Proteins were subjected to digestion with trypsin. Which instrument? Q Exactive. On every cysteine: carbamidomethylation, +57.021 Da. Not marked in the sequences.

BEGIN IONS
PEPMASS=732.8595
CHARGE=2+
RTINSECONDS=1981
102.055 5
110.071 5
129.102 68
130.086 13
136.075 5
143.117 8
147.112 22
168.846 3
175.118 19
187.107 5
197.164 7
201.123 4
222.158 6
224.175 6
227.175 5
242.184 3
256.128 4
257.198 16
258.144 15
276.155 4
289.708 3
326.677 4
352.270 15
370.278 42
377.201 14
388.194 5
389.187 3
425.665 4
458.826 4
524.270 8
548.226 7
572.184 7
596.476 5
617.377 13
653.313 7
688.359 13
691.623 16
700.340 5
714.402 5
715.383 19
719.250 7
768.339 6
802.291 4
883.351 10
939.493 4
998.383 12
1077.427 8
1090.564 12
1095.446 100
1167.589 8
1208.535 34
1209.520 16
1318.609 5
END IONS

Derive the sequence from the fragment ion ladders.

For precursor m/z 732.8595 and charge 2+: neutral mass 1463.704 Da.

Starting from water plus a proton (19.018), the y series reads from the C-terminus:
y1 147.112: +128.094 = K
y2 276.155: +129.043 = E
y3 377.201: +101.046 = T
y4 524.270: +147.069 = F
y5 653.313: +129.043 = E
y6 768.339: +115.026 = D
y8 998.383: +230.044 = perhaps D + D
y9 1095.446: +97.063 = P
y10 1208.535: +113.089 = L/I
Spacing between the final y ion and MH+: 256.18 = perhaps K + K

b ladder, read from the N-terminal end, beginning with a proton (1.007):
b2 257.198: +256.191 = perhaps K + K
b3 370.278: +113.080 = L/I
b(n) 1318.609: +948.331 = an unread stretch
Subtracting water and the last b ion from MH+: 128.09 = K

That gives (256.191 Da)LP(230.044 Da)DEFTEK; these steps do not settle the rest. L = Leu or Ile.

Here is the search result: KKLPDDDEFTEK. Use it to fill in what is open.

- KK: calculated 256.190, observed 256.191
- DD: calculated 230.054, observed 230.044
Whole peptide: calculated 1463.714 Da, measured 1463.704.

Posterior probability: 0.90
Peak assignments: 102.055 imm E; 129.102 y1-H2O; 130.086 y1-NH3; 147.112 y1; 242.184 int(KL); 257.198 b2; 258.144 y2-H2O; 276.155 y2; 352.270 b3-H2O; 370.278 b3; 377.201 y3; 524.270 y4; 548.226 y9++; 572.184 int(PDDDE); 653.313 y5; 719.250 int(PDDDEF); 768.339 y6; 998.383 y8; 1077.427 y9-H2O; 1095.446 y9; 1208.535 y10; 1318.609 b11